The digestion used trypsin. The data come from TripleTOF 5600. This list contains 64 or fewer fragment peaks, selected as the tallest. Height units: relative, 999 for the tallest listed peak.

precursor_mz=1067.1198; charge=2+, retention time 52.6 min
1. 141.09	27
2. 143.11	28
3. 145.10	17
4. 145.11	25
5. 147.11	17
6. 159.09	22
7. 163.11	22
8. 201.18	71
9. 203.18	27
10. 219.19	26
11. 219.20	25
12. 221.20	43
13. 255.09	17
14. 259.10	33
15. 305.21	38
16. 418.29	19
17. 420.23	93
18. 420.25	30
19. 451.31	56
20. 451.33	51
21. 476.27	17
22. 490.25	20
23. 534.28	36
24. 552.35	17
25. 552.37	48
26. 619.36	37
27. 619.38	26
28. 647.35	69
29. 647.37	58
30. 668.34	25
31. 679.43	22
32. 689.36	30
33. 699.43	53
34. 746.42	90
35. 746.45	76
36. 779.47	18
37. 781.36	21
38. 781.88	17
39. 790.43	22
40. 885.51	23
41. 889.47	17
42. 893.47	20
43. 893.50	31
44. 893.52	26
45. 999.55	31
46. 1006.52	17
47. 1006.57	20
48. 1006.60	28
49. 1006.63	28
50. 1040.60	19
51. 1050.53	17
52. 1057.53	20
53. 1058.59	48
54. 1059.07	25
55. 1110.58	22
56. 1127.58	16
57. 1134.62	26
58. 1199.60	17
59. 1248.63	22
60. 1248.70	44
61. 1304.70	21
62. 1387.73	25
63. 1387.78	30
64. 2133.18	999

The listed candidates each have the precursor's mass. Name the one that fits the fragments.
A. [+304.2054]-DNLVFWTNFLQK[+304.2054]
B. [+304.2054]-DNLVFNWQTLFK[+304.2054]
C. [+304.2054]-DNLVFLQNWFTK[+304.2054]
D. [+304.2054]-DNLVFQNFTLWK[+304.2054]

C fits best. b and y ions with a match: 5 for A, 5 for B, 11 for C and 5 for D.

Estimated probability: 99%
Peak assignments:
159.09: immonium W
451.33: y1
534.28: b2
552.37: y2
619.38: a3
647.37: b3
699.43: y3
746.45: b4
885.51: y4
893.50: b5
999.55: y5
1006.60: b6
1058.59: parent-17^2
1110.58: y6-17
1248.70: b8
1387.78: y8